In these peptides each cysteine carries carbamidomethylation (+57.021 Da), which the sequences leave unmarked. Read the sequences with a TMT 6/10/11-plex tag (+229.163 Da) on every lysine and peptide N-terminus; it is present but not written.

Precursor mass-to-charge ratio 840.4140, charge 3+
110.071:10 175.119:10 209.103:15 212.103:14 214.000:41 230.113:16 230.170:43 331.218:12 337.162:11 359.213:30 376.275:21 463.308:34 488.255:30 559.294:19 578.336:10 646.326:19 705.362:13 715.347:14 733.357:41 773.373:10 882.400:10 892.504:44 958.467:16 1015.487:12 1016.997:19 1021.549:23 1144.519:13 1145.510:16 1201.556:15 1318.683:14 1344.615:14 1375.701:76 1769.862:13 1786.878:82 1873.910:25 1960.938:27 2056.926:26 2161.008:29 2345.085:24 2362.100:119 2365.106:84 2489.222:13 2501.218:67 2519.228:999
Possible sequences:
  EEASSPGAGEGPAEEGTRDSK, probability 99%
PTMs: only the fixed ones
Mass error: +0.5 ppm
Intensity explained: 77%
Protein's organism: Homo sapiens
Precursor neutral mass: 2518.220 Da
Residues the ladder does not order: P6-A8, P12-E14, G16-R18
Marked peaks: 230.170 intact tag | 331.218 a1 | 359.213 b1 | 376.275 y1 | 463.308 y2 | 488.255 b2 | 559.294 b3 | 578.336 y3 | 646.326 b4 | 705.362 a5 | 715.347 b5-H2O | 733.357 b5 | 892.504 y6 | 958.467 b8 | 1015.487 b9 | 1021.549 y7 | 1201.556 b11 | 1318.683 y10 | 1375.701 y11 | 1769.862 y16-NH3 | 1786.878 y16 | 1873.910 y17 | 1960.938 y18 | 2056.926 b19 | 2161.008 y20 | 2519.228 prec

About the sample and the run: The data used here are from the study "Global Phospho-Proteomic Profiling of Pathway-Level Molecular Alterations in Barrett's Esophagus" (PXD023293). This one is from Homo sapiens. Sample details: material: esophageal biopsy; multiplexed: Barrett's esophagus, paired adjacent normal and non-Barrett's control biopsies. Peptides were generated by digestion with trypsin. Source instrument: Q Exactive HF-X. The software merged each recognised isotope cluster into one peak at charge 1.